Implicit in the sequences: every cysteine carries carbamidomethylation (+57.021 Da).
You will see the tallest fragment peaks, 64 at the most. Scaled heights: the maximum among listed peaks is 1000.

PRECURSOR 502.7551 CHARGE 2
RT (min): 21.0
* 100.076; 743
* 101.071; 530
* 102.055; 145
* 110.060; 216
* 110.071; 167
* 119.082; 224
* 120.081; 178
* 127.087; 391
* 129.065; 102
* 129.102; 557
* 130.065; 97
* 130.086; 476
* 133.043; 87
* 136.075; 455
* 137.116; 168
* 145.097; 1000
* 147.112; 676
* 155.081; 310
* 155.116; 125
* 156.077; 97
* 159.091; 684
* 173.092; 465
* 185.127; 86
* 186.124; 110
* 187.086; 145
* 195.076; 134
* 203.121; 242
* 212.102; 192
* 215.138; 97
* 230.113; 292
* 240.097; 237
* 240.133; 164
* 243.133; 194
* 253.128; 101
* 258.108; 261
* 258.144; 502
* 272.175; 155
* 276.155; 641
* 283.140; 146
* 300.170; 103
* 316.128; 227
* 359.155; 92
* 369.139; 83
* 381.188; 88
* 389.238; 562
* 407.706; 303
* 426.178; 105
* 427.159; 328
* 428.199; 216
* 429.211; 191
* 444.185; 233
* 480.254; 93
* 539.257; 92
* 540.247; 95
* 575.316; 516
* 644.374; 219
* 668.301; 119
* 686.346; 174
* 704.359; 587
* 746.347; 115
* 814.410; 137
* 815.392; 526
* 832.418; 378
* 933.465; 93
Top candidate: ATQEWLEK
Match probability: 99%
PTMs: none
Share of listed intensity explained: 68%
Backbone bonds with an ion: 7 of 7
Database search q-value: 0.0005
Source protein: Nuclear mitotic apparatus protein 1 (NUMA1, Q14980)
Residues: 351-358
Organism: Homo sapiens
Peak labels:
* 145.097 = a2+
* 159.091 = Imm-W
* 147.112 = y1+
* 276.155 = y2+
* 704.359 = y5+
* 389.238 = y3+
* 129.102 = y1-H2O+
* 101.071 = Imm-Q
* 815.392 = y6-NH3+
* 575.316 = y4+
* 258.144 = y2-H2O+
* 130.086 = y1-NH3+
* 173.092 = b2+
* 832.418 = y6+
* 155.081 = b2-H2O+
* 407.706 = y6-H2O++
* 230.113 = int. TQ
* 258.108 = int. QE
* 240.097 = int. QE-H2O
* 444.185 = int. QEW
* 316.128 = int. EW
* 243.133 = int. LE
* 212.102 = int. TQ-H2O
* 429.211 = int. EWL
* 686.346 = y5-H2O+
* 272.175 = int. WL-CO
* 283.140 = b3-H2O+
* 102.055 = Imm-E
* 814.410 = y6-H2O+
* 426.178 = int. QEW-H2O
* 300.170 = int. WL
* 215.138 = int. LE-CO
* 933.465 = y7+
* 359.155 = int. TQE

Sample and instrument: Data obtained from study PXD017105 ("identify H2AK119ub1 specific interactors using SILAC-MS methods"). Sample origin: Homo sapiens. Experimental condition: strain: HEK293T; material: nuclear extract pull-down; extract: mononucleosome pull-down, in-gel digest; bait: H2AK119ub1 mononucleosome and unmodified H2A mononucleosome mixed. Proteolysis: trypsin. Instrument and fragmentation method: Q Exactive, HCD.